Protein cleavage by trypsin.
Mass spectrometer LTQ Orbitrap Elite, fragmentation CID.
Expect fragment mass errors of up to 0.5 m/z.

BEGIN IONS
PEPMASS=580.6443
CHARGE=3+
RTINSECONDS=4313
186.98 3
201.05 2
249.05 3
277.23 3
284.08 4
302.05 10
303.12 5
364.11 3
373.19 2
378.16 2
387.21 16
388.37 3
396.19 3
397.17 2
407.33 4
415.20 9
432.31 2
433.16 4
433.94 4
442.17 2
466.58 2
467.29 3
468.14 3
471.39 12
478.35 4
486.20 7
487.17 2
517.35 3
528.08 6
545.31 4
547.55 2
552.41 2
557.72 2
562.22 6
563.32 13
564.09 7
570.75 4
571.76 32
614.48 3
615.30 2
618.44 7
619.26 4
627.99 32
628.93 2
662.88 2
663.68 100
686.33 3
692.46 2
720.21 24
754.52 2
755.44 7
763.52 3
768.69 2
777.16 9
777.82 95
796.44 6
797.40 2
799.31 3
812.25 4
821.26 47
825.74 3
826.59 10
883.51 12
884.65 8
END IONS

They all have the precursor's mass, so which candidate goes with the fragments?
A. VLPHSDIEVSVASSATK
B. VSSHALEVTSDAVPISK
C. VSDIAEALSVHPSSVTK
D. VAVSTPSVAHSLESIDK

(C)
The matched b and y ions number 4 for A, 6 for B, 21 for C and 5 for D.

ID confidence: 99%
Fragment ions: b2 at 186.98; b3 at 302.05; a4 at 387.21; b4 at 415.20; y9++ at 471.39; b5 at 486.20; b5 isotope at 487.17; y11++ at 563.32; y6 at 618.44; y6 isotope at 619.26; y12++ at 627.99; y13++ at 663.68; b7 at 686.33; y14++ at 720.21; y7 at 755.44; y15++ at 777.82; b8 at 799.31; y16++ at 821.26